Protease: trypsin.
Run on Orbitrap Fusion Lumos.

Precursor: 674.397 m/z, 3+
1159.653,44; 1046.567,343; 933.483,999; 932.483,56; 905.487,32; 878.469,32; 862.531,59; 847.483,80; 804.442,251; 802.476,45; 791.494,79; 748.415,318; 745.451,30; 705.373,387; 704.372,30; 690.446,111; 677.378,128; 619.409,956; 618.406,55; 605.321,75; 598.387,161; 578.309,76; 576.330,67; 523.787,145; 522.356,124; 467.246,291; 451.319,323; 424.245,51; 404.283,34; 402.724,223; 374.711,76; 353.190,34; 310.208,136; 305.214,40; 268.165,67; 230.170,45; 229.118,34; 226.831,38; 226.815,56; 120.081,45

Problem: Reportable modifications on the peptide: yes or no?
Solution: Affirmative: a TMTpro tag on the N-terminus and a TMTpro tag on K14.

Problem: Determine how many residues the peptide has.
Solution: It has 14 residues.

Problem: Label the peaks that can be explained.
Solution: 229.118: internal EV | 305.214: tag ion | 310.208: y3++ | 404.283: b1 | 451.319: y1 | 522.356: y2 | 576.330: b3 | 619.409: y3 | 690.446: y4 | 705.373: b4 | 791.494: y5 | 804.442: b5 | 862.531: y6 | 905.487: a6 | 933.483: b6 | 1046.567: b7 | 1159.653: b8

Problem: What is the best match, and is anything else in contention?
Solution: [TMTpro]-VGDEVEILATAPAK[TMTpro]
ID confidence: secure
Lower-ranked matches: none
Further peaks fit a co-eluting peptide: [TMTpro]-TGDVAVADADGFFK[TMTpro]/3 at m/z 674.37, with 578.309: b3 | 598.387: y2 | 677.378: b4 | 745.451: y3 | 748.415: b5 | 802.476: y4 | 847.483: b6